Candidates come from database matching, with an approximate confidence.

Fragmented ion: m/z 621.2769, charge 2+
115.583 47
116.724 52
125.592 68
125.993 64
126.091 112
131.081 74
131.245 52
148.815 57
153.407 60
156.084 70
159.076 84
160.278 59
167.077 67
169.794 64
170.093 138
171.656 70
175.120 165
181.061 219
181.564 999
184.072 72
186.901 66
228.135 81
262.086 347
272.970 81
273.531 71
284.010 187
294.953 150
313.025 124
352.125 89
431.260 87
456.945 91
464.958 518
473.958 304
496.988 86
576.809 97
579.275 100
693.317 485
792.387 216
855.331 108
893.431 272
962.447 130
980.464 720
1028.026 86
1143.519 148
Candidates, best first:
#1 NM(ox)STVNSTESR | very strong
Precursor error: +3.1 ppm
Cleavages seen: 6 of 10
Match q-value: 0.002
Protein's organism: Saccharomyces cerevisiae
Neutral mass: 1240.539 Da
Order not shown by the fragments: N1-M2, S7-S10
Assigned peaks:
- 175.12: y1
- 579.28: y5
- 693.32: y6
- 792.39: y7
- 893.43: y8
- 980.46: y9
- 262.09: b2
- 962.45: y9-18

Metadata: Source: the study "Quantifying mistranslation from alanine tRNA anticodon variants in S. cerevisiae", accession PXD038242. The biological material was derived from Saccharomyces cerevisiae. Protease for the digest: trypsin. Peptides were fragmented with HCD and the spectra were recorded on Orbitrap Eclipse.